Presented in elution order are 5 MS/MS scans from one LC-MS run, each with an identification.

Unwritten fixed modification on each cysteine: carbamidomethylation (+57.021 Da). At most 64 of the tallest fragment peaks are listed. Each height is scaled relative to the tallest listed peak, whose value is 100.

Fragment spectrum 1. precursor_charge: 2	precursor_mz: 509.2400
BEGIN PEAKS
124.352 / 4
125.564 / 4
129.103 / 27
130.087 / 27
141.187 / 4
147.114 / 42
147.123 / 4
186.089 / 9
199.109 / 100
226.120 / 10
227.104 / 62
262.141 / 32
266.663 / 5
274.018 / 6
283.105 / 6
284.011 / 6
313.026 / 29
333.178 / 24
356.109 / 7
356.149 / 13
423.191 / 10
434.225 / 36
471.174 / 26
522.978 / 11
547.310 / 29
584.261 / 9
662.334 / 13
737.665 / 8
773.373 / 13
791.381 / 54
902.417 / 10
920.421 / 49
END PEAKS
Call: PEEDLTADK - 90%
Intensity explained: 82%
Neutral mass: 1016.465 Da
Residues whose order the peaks leave open: none
Labelled peaks: 147.114 y(1); 262.141 y(2); 333.178 y(3); 434.225 y(4); 547.310 y(5); 662.334 y(6); 791.381 y(7); 920.421 y(8); 227.104 b(2); 356.149 b(3); 471.174 b(4); 584.261 b(5); 129.103 y(1)-H2O; 130.087 y(1)-NH3; 773.373 y(7)-H2O; 902.417 y(8)-H2O; 199.109 a(2)

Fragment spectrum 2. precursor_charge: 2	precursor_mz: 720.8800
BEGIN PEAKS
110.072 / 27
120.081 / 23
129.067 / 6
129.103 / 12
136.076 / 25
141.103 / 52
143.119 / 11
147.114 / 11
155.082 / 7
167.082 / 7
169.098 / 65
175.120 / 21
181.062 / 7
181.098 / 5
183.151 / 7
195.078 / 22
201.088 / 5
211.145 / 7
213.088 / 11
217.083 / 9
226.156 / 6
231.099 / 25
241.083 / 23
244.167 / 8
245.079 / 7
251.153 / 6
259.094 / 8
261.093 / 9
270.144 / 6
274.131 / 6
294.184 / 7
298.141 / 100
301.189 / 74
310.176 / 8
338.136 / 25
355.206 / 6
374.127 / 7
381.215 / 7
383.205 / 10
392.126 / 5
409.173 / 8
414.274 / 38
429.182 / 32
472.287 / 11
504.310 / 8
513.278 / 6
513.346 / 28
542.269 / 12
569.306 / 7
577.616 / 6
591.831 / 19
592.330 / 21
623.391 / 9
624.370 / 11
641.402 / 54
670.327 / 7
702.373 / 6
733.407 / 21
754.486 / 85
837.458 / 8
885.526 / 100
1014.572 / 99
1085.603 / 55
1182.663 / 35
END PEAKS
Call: EEPAEMIQVLGPK - 99%
Intensity explained: 75%
Neutral mass: 1439.745 Da
Residues whose order the peaks leave open: none
Labelled peaks: 147.114 y(1); 244.167 y(2); 301.189 y(3); 414.274 y(4); 513.346 y(5); 641.402 y(6); 754.486 y(7); 885.526 y(8); 1014.572 y(9); 1085.603 y(10); 1182.663 y(11); 591.831 y(11)++; 259.094 b(2); 129.103 y(1)-H2O; 226.156 y(2)-H2O; 624.370 y(6)-NH3; 241.083 b(2)-H2O; 338.136 b(3)-H2O; 409.173 b(4)-H2O; 231.099 a(2); 141.103 int. PA-CO; 155.082 int. GP; 169.098 int. PA; 201.088 int. AE; 261.093 int. EM; 298.141 int. EPA; 429.182 int. PAEM; 542.269 int. PAEMI; 670.327 int. PAEMIQ; 592.330 y(11)++ M+1

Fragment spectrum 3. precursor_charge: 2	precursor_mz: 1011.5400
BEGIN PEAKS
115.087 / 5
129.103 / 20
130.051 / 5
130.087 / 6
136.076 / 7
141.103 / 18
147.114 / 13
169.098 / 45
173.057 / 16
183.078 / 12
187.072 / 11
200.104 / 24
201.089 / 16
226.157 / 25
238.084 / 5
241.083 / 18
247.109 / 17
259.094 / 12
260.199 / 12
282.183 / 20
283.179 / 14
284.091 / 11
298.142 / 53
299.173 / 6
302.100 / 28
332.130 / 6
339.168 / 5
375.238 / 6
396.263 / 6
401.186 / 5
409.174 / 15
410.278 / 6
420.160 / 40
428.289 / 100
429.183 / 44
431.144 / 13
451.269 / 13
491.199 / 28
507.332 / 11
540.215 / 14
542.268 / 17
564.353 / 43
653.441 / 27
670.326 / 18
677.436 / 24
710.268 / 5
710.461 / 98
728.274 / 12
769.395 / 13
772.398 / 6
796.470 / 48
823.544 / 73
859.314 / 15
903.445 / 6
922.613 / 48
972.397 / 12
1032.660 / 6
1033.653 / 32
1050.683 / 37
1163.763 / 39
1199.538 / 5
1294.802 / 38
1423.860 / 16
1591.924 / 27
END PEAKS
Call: DGEEPAEMIQVLGPKPALK - 99%
Intensity explained: 78%
Neutral mass: 2021.065 Da
Residues whose order the peaks leave open: D1-G2, P5-E7, P14-K15, P16-A17
Labelled peaks: 147.114 y(1); 260.199 y(2); 428.289 y(4); 653.441 y(6); 710.461 y(7); 823.544 y(8); 922.613 y(9); 1050.683 y(10); 1163.763 y(11); 1294.802 y(12); 1591.924 y(15); 796.470 y(15)++; 173.057 b(2); 302.100 b(3); 431.144 b(4); 728.274 b(7); 859.314 b(8); 972.397 b(9); 1199.538 b(11); 129.103 y(1)-H2O; 130.087 y(1)-NH3; 410.278 y(4)-H2O; 1033.653 y(10)-NH3; 284.091 b(3)-H2O; 710.268 b(7)-H2O; 141.103 int. PA-CO; 169.098 int. PA; 183.078 int. AE-H2O; 187.072 int. GE; 201.089 int. AE; 226.157 int. PK; 241.083 int. EE-H2O; 259.094 int. EE; 282.183 int. PAL; 283.179 int. GPK; 298.142 int. EPA; 332.130 int. AEM; 396.263 int. LGPK; 429.183 int. PAEM; 507.332 int. PKPAL; 542.268 int. PAEMI; 670.326 int. PAEMIQ

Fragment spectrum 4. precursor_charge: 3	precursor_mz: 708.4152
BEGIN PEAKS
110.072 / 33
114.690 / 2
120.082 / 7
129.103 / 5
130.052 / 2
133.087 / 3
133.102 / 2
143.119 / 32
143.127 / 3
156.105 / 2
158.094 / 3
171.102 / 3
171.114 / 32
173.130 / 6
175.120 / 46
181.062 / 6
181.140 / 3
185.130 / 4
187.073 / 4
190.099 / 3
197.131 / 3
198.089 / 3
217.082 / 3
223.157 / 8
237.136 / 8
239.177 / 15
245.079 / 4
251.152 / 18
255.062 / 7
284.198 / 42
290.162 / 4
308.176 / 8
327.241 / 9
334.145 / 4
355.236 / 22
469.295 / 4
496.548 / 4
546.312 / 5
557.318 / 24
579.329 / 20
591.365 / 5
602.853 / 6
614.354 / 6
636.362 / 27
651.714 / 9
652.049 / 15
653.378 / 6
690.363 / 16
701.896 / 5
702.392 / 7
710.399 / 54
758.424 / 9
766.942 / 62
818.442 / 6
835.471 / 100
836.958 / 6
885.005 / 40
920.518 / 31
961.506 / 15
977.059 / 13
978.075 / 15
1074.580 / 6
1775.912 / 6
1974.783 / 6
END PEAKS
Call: AVLAVHLNTLLGERPVQHR - 99%
Intensity explained: 76%
Neutral mass: 2122.224 Da
Residues whose order the peaks leave open: A1-V2, L11-R14, P15-H18
Labelled peaks: 175.120 y(1); 636.362 y(5); 546.312 y(9)++; 602.853 y(10)++; 653.378 y(11)++; 710.399 y(12)++; 766.942 y(13)++; 835.471 y(14)++; 885.005 y(15)++; 920.518 y(16)++; 977.059 y(17)++; 651.714 y(17)+++; 171.114 b(2); 284.198 b(3); 355.236 b(4); 591.365 b(6); 158.094 y(1)-NH3; 961.506 y(8)-NH3; 1074.580 y(9)-NH3; 758.424 y(13)-NH3++; 143.119 a(2); 327.241 a(4); 185.130 int. LA; 187.073 int. GE; 197.131 int. PV; 223.157 int. HL-CO; 237.136 int. VH; 251.152 int. HL; 308.176 int. AVH; 110.072 immonium H; 652.049 y(17)+++ M+1

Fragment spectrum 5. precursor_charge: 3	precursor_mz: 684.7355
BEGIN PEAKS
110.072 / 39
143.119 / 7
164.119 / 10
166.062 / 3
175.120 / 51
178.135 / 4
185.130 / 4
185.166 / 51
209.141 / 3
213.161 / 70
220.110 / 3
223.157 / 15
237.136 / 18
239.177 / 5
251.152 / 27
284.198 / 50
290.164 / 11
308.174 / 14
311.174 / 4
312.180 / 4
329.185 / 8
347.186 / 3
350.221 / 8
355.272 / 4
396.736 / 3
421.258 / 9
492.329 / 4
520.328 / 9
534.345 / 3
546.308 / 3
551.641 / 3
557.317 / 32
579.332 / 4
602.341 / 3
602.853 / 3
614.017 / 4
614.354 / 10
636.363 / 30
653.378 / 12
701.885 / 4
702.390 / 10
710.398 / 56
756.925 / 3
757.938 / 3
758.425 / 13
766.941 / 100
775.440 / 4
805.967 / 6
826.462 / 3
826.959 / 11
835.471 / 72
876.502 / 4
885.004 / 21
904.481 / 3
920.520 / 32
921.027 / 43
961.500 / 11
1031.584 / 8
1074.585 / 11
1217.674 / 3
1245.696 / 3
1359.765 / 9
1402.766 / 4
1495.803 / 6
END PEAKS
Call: VLAVHLNTLLGERPVQHR - 99%
Intensity explained: 84%
Neutral mass: 2051.185 Da
Residues whose order the peaks leave open: V1-L2, L10-E12, P14-Q16
Labelled peaks: 175.120 y(1); 312.180 y(2); 636.363 y(5); 396.736 y(6)++; 546.308 y(9)++; 602.853 y(10)++; 653.378 y(11)++; 710.398 y(12)++; 766.941 y(13)++; 835.471 y(14)++; 885.004 y(15)++; 920.520 y(16)++; 614.017 y(16)+++; 213.161 b(2); 284.198 b(3); 520.328 b(5); 775.440 y(6)-NH3; 904.481 y(7)-NH3; 961.500 y(8)-NH3; 1074.585 y(9)-NH3; 1402.766 y(12)-NH3; 701.885 y(12)-NH3++; 757.938 y(13)-H2O++; 758.425 y(13)-NH3++; 826.462 y(14)-H2O++; 826.959 y(14)-NH3++; 185.166 a(2); 492.329 a(5); 185.130 int. LA; 209.141 int. VH-CO; 223.157 int. HL-CO; 237.136 int. VH; 251.152 int. HL; 308.174 int. AVH; 311.174 int. LNT-H2O; 329.185 int. LNT; 350.221 int. VHL; 421.258 int. LAVH; 110.072 immonium H; 921.027 y(16)++ M+1

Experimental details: The sample was obtained from Homo sapiens. Precursors were fragmented using HCD.